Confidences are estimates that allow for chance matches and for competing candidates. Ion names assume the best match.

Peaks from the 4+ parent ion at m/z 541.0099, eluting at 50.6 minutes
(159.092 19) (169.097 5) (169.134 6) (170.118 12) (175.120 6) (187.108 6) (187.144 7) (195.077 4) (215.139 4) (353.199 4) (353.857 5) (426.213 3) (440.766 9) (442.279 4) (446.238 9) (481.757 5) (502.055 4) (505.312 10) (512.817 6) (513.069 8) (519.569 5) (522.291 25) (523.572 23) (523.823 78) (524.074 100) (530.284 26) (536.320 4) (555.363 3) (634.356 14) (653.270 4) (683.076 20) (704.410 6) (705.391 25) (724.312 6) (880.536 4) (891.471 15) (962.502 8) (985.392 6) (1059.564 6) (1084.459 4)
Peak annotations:
530.284,y9²⁺
705.391,y6
159.092,imm(W)
891.471,y7
634.356,y5
505.312,y4
446.238,y7²⁺
962.502,y8
1059.564,y9
175.120,y1
985.392,b9-H2O
724.312,b6-H2O
353.857,y9³⁺
481.757,y8²⁺
1084.459,b10-H2O
653.270,b5-H2O
353.199,y6²⁺
426.213,internal PAWA
Peptide candidates: {"EEFQHAM[+15.9949]GGVPAWAETTKR": "90%"}
Molecular formula: C94H141N27O30S
Precursor error: +2.2 ppm
Matched intensity: 34%
Backbone bonds with an ion: 7 of 18
Source protein: U3 small nucleolar RNA-associated protein 18 homolog (UTP18, Q9Y5J1)
Protein positions: 184-202
Taxon: Homo sapiens

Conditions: Sample: Homo sapiens. Digestion enzyme: trypsin. Fragmentation mode: HCD.